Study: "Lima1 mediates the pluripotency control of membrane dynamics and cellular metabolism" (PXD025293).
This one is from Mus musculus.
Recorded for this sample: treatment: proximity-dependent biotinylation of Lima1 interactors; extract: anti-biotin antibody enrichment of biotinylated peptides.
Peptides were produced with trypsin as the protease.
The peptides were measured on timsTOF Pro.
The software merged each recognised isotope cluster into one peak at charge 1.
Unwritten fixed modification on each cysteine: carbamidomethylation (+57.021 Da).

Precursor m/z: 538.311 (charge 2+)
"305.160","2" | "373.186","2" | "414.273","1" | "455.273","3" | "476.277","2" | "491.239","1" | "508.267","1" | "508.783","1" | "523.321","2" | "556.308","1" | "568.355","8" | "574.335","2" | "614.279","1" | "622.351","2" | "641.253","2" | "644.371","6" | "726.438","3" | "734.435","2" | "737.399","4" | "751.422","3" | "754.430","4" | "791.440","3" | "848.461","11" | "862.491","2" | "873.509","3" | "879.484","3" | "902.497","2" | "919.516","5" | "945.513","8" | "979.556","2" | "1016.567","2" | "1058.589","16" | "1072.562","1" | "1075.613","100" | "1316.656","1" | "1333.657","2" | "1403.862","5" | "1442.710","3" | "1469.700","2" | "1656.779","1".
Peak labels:
305.160: y2-NH3
455.273: b4
491.239: y3-NH3
508.267: y3
568.355: b5
726.438: a6
734.435: y5
754.430: b6
862.491: y6
902.497: y7-NH3
919.516: y7
1075.613: prec
Best match: RGQILWFR
Probability correct: 99%
Chemical formula: C51H78N16O10
Calculated monoisotopic mass: 1074.6087 Da
Bond coverage: 6 of 7
Residues whose order the peaks leave open: F7-R8